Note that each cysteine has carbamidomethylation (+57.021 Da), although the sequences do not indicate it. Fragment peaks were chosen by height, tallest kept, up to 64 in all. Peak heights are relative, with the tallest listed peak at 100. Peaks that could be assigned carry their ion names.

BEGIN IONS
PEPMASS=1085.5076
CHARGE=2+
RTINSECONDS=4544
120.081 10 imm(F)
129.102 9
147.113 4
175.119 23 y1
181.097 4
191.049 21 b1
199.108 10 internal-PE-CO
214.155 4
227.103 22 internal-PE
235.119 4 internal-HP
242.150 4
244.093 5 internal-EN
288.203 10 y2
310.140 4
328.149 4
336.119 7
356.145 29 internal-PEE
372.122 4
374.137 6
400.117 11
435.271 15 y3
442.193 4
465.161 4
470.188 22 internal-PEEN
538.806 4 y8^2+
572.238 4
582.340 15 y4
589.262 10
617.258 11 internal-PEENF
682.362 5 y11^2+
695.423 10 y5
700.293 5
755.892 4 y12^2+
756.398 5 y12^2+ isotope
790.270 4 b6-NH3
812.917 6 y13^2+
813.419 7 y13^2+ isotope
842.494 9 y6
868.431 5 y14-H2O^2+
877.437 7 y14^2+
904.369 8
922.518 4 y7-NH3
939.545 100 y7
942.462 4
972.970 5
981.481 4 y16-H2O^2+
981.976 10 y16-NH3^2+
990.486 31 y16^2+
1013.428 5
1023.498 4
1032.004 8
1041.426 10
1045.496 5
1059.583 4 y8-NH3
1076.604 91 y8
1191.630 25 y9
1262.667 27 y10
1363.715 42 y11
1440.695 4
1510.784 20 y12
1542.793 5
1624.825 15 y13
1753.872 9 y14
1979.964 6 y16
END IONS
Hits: {"(carb)-M(ox)PEENFTADHPFLFFIR": "99%"}
Mods: carbamylation on the N-terminus and oxidation on M1; Calculated monoisotopic mass: 2168.9990 Da; Share of listed intensity explained: 82%; Cleavages seen: 15 of 16; Observed mass: 2169.001 Da; Order not fixed by the main ion series: P2-E3

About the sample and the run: The sample under study is from Homo sapiens. Recorded for this sample: clinical group: histologically normal; time: adult; material: natural killer cells; extract: basic reversed-phase peptide fractionation; method: basic reversed-phase fractionation, LTQ Orbitrap Elite; fraction: 11. Which fragmentation method? HCD.